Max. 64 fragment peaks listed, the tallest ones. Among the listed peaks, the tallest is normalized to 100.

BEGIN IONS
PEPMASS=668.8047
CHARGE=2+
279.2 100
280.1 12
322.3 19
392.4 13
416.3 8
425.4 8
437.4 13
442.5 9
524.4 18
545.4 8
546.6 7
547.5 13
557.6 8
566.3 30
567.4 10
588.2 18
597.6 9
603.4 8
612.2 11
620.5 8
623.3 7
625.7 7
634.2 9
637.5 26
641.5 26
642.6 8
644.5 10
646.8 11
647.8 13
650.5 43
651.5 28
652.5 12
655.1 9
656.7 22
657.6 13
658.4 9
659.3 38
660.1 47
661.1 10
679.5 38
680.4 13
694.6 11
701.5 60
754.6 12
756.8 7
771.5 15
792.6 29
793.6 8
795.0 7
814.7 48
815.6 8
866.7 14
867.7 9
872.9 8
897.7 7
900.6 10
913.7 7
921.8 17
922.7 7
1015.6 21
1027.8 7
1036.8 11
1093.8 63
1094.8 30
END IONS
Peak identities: 322.3 -> y2; 437.4 -> y3; 566.3 -> y4; 679.5 -> y5; 792.6 -> y6; 1036.8 -> y8; 1093.8 -> y9; 547.5 -> y9 2+; 612.2 -> y10 2+; 416.3 -> b4; 545.4 -> b5; 771.5 -> b7; 900.6 -> b8; 1015.6 -> b9; 641.5 -> b6-NH3; 660.1 -> p-H2O 2+; 567.4 -> y4 13C; 642.6 -> b6-NH3 13C; 680.4 -> y5 13C; 793.6 -> y6 13C; 1094.8 -> y9 13C
Proposed peptides:
1. NEGDELLEDFR (confident, 99%)
Mods: none
Chemical formula: C56H85N15O23
Monoisotopic mass: 1335.5943 Da
Mass error: +0.4 ppm
Explained intensity: 38%
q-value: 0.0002
Order not fixed by the main ion series: F10-R11

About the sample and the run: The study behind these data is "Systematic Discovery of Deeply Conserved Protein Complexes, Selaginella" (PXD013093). The sample was taken from Selaginella moellendorffii. Sample conditions: run type: fraction series; material: green tissue; extract: native protein extract, size exclusion chromatography; fraction: SEC fraction 04. Protein digestion was performed with trypsin. Instrument | Orbitrap Fusion Lumos. Fragment tolerance: 0.5 m/z.